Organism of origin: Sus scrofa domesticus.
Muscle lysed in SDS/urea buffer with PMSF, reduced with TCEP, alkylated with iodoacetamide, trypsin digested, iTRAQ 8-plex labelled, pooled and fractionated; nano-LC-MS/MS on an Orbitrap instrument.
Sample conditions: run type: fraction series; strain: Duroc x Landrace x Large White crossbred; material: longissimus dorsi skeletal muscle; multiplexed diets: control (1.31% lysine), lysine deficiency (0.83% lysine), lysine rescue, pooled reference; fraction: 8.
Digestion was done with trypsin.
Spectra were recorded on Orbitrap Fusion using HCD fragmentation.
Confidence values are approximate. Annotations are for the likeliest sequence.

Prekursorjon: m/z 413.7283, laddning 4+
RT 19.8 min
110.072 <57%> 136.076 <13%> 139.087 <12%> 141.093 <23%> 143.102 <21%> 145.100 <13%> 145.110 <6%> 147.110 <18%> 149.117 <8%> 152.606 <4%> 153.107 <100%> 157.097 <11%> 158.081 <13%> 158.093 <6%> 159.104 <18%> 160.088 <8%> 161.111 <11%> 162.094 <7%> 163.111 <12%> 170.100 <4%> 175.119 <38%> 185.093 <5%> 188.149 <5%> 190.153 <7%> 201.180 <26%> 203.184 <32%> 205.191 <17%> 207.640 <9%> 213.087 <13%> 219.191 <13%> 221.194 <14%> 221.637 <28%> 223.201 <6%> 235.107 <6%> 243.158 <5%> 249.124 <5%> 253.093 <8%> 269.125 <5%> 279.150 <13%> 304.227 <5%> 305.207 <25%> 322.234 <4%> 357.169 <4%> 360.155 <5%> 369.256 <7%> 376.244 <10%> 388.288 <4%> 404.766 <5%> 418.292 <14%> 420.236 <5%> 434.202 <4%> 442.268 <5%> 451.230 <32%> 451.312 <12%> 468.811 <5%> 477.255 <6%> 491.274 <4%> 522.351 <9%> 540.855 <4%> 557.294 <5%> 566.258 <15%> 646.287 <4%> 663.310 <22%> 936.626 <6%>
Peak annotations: imm H = 110.072, y(1)-NH3 = 158.093, y(1) = 175.119, b(1)(2+) = 221.637, b(2)(2+) = 279.150, internal-PDF = 360.155, y(3)-NH3 = 434.202, b(1) = 442.268, y(3) = 451.230, b(2) = 557.294, y(4) = 566.258, y(5)-NH3 = 646.287, y(5) = 663.310
Top candidate: (itraq8)-HDK(itraq8)PDFER (0.99)
Elemental formula: C59[13C]14H114N20[15N]2O21
Error: -5.9 ppm
Matched intensity: 28%
Bonds covered: 6 of 7
Observed mass: 1650.884 Da